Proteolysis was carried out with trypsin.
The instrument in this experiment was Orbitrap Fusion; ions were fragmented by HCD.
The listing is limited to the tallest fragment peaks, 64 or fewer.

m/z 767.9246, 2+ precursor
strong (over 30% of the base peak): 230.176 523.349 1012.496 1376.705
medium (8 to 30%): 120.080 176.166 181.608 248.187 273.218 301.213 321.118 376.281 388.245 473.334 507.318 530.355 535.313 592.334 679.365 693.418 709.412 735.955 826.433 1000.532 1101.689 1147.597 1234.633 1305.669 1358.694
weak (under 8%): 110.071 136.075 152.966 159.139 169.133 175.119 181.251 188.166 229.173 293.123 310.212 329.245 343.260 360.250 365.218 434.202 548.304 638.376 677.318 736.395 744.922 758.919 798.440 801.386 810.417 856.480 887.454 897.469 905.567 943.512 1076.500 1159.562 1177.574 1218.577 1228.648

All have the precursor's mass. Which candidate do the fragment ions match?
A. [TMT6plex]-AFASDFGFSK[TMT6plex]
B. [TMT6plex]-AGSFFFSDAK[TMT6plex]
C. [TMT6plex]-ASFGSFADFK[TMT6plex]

C fits best.

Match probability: 0.99
Peak assignments: y1 (376.28) | y2 (523.35) | y3 (638.38) | y4 (709.41) | y5 (856.48) | y6 (943.51) | y7 (1000.53) | y8 (1147.60) | y9 (1234.63) | b1 (301.21) | b2 (388.25) | b3 (535.31) | b4 (592.33) | b5 (679.37) | b6 (826.43) | b7 (897.47) | b8 (1012.50) | b9 (1159.56) | a2 (360.25) | a3 (507.32) | a6 (798.44) | p-H2O++ (758.92) | imm. F (120.08)